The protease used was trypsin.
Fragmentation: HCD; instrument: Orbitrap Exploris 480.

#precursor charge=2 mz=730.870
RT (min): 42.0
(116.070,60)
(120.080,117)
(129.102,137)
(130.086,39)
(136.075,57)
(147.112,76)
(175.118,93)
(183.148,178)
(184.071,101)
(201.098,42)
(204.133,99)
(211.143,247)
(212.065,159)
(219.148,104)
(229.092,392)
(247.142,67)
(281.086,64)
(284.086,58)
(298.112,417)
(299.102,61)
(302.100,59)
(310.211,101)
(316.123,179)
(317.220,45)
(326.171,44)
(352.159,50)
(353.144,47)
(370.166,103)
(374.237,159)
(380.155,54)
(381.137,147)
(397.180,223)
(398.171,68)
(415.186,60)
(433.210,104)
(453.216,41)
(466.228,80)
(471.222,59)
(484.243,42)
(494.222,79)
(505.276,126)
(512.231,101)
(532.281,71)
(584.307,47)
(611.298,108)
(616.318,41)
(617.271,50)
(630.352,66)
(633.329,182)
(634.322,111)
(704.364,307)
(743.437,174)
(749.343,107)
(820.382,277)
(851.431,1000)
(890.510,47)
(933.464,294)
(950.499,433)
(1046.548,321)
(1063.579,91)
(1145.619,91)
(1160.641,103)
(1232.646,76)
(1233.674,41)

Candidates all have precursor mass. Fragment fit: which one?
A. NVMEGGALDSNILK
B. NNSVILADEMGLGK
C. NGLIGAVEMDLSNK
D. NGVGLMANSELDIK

B - NNSVILADEMGLGK. How many b and y ions does each candidate match? 1 for A, 15 for B, 1 for C and 1 for D.

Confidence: firm
Labelled peaks:
129.10	y(1)-H2O
130.09	y(1)-NH3
147.11	y(1)
201.10	a(2)
204.13	y(2)
212.07	b(2)-NH3
229.09	b(2)
298.11	b(3)-H2O
316.12	b(3)
317.22	y(3)
374.24	y(4)
397.18	b(4)-H2O
415.19	b(4)
505.28	y(5)
634.32	y(6)
749.34	y(7)
820.38	y(8)
933.46	y(9)
1046.55	y(10)
1145.62	y(11)
1232.65	y(12)